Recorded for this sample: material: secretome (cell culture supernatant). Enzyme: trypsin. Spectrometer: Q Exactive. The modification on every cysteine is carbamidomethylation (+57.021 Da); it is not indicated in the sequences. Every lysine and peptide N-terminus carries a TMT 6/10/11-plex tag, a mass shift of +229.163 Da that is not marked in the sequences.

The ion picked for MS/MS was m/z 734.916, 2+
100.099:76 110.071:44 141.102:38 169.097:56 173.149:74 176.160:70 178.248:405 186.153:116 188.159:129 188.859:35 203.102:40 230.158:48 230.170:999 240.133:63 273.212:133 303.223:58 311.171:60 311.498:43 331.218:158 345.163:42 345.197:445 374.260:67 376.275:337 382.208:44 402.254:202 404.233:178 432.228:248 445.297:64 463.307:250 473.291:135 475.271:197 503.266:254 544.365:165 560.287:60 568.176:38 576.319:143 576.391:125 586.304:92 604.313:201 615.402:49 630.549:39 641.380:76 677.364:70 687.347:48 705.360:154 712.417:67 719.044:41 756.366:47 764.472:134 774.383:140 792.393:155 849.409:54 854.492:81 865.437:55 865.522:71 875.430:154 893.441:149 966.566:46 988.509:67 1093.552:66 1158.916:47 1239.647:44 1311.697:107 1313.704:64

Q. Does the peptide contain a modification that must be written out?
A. No modification to report.

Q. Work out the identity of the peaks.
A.
- 376.275: y_1+
- 463.307: y_2+
- 576.391: y_3+
- 764.472: y_5+
- 865.522: y_6+
- 966.566: y_7+
- 345.197: b_1+
- 432.228: b_2+
- 503.266: b_3+
- 604.313: b_4+
- 705.360: b_5+
- 792.393: b_6+
- 893.441: b_7+
- 1093.552: b_9+
- 445.297: y_2-H2O+
- 586.304: b_4-H2O+
- 687.347: b_5-H2O+
- 774.383: b_6-H2O+
- 875.430: b_7-H2O+
- 988.509: b_8-H2O+
- 404.233: a_2+
- 475.271: a_3+
- 576.319: a_4+
- 677.364: a_5+
- 203.102: int. TT
- 230.170: intact tag

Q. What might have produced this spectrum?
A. DSATTSTLSK [high, 99%]